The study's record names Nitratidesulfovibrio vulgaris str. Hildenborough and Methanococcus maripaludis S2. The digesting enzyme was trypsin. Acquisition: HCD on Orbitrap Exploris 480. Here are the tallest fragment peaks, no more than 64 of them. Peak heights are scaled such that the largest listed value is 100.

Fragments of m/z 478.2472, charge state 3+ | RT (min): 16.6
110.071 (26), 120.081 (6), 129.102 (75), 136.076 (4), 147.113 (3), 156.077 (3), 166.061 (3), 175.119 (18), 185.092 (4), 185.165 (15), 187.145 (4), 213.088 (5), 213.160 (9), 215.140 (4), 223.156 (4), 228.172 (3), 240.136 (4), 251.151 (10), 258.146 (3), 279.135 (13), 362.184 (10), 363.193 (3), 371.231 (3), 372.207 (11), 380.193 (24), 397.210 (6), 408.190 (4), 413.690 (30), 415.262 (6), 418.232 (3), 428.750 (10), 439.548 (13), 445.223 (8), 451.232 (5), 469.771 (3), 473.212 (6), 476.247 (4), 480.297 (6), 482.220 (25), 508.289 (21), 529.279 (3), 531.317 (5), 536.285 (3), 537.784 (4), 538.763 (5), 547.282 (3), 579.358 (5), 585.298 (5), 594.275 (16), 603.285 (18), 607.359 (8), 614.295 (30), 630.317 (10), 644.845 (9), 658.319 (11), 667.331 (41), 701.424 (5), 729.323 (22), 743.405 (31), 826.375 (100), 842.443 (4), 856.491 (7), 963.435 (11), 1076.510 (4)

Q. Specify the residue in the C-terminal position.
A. Arginine [R].

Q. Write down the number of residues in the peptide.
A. 11 residues long.

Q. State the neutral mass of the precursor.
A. By the relation M = (m/z − 1.00728) × 3, M is 1431.720 Da.

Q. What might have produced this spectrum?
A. VKELHPDYFER - 99%

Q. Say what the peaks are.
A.
ion	m/z
y_1	175.12
y_3	451.23
y_4	614.30
y_5	729.32
y_6	826.38
y_6++	413.69
y_7	963.44
y_7++	482.22
y_8	1076.51
y_8++	538.76
y_9++	603.29
y_10++	667.33
y_10+++	445.22
b_2	228.17
b_5	607.36
y_7-H2O++	473.21
y_9-H2O++	594.28
internal PD-CO	185.09
internal PD	213.09
internal LH-CO	223.16
internal KE-H2O	240.14
internal LH	251.15
internal KE	258.15
internal ELH-H2O	362.18
internal KEL	371.23
internal ELH	380.19
internal KELH	508.29
Imm-H	110.07
Imm-F	120.08
Imm-Y	136.08